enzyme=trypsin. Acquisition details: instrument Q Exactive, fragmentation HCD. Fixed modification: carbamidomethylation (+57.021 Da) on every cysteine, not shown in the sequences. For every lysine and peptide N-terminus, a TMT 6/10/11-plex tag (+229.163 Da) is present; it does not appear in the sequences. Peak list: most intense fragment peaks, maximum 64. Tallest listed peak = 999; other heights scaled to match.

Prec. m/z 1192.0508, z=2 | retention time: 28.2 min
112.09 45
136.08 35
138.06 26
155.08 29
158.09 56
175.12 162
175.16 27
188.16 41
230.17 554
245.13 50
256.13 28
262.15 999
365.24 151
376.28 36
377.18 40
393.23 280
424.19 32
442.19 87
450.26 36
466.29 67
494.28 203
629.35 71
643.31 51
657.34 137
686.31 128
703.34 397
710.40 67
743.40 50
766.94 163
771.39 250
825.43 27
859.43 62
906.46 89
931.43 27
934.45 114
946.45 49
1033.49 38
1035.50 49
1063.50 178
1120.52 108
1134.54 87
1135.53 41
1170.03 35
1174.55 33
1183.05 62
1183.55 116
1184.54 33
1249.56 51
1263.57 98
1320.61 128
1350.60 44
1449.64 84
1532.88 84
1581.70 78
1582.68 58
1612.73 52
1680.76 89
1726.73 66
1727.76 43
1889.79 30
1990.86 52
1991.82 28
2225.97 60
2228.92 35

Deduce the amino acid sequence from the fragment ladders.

For precursor m/z 1192.0508 and charge 2+: neutral mass 2382.087 Da.

y series, read from the C-terminus, beginning at water plus a proton (19.018):
y1 175.12: +156.10 = R
y2 262.15: +87.03 = S
y3 377.18: +115.03 = D
y? 703.34: +326.16 = residues left unassigned
y? 859.43: +156.09 = tentatively R, or G + V, order unknown
y? 946.45: +87.02 = S
y? 1033.49: +87.04 = S
y? 1120.52: +87.03 = S
y? 1249.56: +129.04 = E
y? 1320.61: +71.05 = A
y? 1449.64: +129.03 = E
y? 1990.86: +541.22 = residues left unassigned
Delta mass, final y ion to intact peptide (MH+): 392.23 = Y with the terminal +229.16

b series, reading in from the N-terminus, initial value a proton (1.007):
b1 393.23: +392.22 = Y with the terminal +229.16
b2 494.28: +101.05 = T
b3 657.34: +163.06 = Y
b4 771.39: +114.05 = N
b5 934.45: +163.06 = Y
b6 1063.50: +129.05 = E
b7 1134.54: +71.04 = A
b8 1263.57: +129.03 = E
b9 1350.60: +87.03 = S
b? 1581.70: +231.10 = residues left unassigned
b? 1680.76: +99.06 = V

From b 1581.70, y 859.43 and the neutral mass: 57.03 = G

The steps fix YTYNYEAESSSGV{326.16}DSR, where a mass stands for residues that they leave open.

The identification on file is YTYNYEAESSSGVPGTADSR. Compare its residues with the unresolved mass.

PGTA accounts for the 326.16 gap (calc. 326.159).
The whole peptide comes to 2382.081 Da, against 2382.087 measured.

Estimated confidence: 99%
Peak annotations:
R-NH3 immonium 112.09
Y immonium 136.08
internal PG 155.08
y1-NH3 158.09
y1 175.12
whole tag 230.17
y2-NH3 245.13
internal PGT 256.13
y2 262.15
a1 365.24
y3 377.18
b1 393.23
internal PGTAD 442.19
a2 466.29
b2 494.28
a3 629.35
b3 657.34
y7-NH3 686.31
y7 703.34
a4 743.40
b4 771.39
y9 859.43
a5 906.46
b5 934.45
y10 946.45
y11 1033.49
a6 1035.50
b6 1063.50
y12 1120.52
b7 1134.54
precursor-H2O^2+ 1183.05
precursor-NH3^2+ 1183.55
y13 1249.56
b8 1263.57
y14 1320.61
b9 1350.60
y15 1449.64
b12 1581.70
y16 1612.73
b13 1680.76
y19 1990.86